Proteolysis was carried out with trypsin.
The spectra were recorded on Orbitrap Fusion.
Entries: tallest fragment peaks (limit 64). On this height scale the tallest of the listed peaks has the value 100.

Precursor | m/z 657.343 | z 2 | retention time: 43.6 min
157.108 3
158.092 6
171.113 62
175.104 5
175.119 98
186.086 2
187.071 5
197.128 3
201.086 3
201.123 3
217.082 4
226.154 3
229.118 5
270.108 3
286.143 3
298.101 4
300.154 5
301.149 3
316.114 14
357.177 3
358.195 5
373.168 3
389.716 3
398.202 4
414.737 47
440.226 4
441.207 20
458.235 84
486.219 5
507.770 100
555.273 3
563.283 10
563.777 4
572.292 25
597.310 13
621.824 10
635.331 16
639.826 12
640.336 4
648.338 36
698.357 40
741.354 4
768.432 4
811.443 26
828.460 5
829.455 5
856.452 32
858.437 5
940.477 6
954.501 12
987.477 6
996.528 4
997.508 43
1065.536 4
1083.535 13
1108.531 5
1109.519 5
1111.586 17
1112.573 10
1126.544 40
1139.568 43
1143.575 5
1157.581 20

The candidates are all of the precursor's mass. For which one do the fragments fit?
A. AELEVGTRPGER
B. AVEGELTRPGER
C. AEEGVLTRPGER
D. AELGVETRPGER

Choose B, AVEGELTRPGER. b and y ions with a match: 7 for A, 15 for B, 10 for C and 7 for D.

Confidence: near certain, 99%
Explained peaks:
157.108 y1-H2O
158.092 y1-NH3
171.113 b2
175.119 y1
187.071 internal-EG
201.123 internal-VE-CO
229.118 internal-VE
298.101 internal-EGE-H2O
300.154 b3
316.114 internal-EGE
357.177 b4
358.195 y6++
414.737 y7++
440.226 y4-H2O
441.207 y4-NH3
458.235 y4
486.219 b5
507.770 y9++
563.283 y10-H2O++
563.777 y10-NH3++
572.292 y10++
597.310 y5-NH3
621.824 y11++
648.338 prec-H2O++
698.357 y6-NH3
811.443 y7-NH3
828.460 y7
856.452 b8
940.477 y8-NH3
996.528 y9-H2O
997.508 y9-NH3
1126.544 y10-NH3
1139.568 b11
1143.575 y10